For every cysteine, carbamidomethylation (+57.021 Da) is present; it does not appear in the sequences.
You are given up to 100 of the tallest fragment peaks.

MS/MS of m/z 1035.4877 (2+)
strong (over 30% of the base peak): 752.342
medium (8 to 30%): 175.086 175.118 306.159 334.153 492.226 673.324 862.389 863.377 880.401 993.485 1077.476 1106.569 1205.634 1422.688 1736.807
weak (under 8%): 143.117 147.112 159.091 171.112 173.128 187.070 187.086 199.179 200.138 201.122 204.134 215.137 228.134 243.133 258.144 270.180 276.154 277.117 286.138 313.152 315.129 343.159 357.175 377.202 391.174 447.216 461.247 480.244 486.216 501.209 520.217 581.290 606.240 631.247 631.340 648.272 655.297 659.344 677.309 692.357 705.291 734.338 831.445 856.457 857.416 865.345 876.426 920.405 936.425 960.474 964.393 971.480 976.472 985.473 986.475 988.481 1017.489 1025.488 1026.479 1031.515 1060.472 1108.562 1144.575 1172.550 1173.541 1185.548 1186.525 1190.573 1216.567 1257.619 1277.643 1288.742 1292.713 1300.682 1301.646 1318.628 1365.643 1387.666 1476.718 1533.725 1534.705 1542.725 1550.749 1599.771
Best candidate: FWADQGCVLLQPYDTEK, 99%
Modifications: only the fixed ones | Elemental formula: C94H136N22O29S | Calculated mass: 2068.9564 Da | Error: +2.1 ppm | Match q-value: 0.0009 | Neutral mass: 2068.961 Da | Cleavage: one end was not made by the enzyme | Order not fixed by the main ion series: F1-W2, A3-D4
Peaks accounted for:
- 752.342: y6
- 863.377: y7-NH3
- 993.485: y8
- 1106.569: y9
- 1422.688: y12
- 334.153: b2
- 880.401: y7
- 306.159: a2
- 1736.807: y15
- 492.226: y4
- 1205.634: y10
- 862.389: y7-H2O
- 1077.476: b9
- 1026.479: p-H2O++
- 147.112: y1
- 1550.749: y13
- 377.202: y3
- 1533.725: y13-NH3
- 964.393: b8
- 734.338: y6-H2O
- 1190.573: b10
- 648.272: b5
- 1318.628: b11
- 315.129: internal ADQ
- 159.091: immonium W
- 1173.541: b10-NH3
- 520.217: b4
- 631.247: b5-NH3
- 655.297: y5
- 258.144: y2-H2O
- 1172.550: b10-H2O
- 606.240: internal PYDTE
- 187.070: internal AD
- 705.291: b6
- 501.209: internal WADQ
- 276.154: y2

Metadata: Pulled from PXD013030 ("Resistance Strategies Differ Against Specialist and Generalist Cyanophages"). The digestion used trypsin. Mass spectrometer: Q Exactive. Fragmentation method: HCD.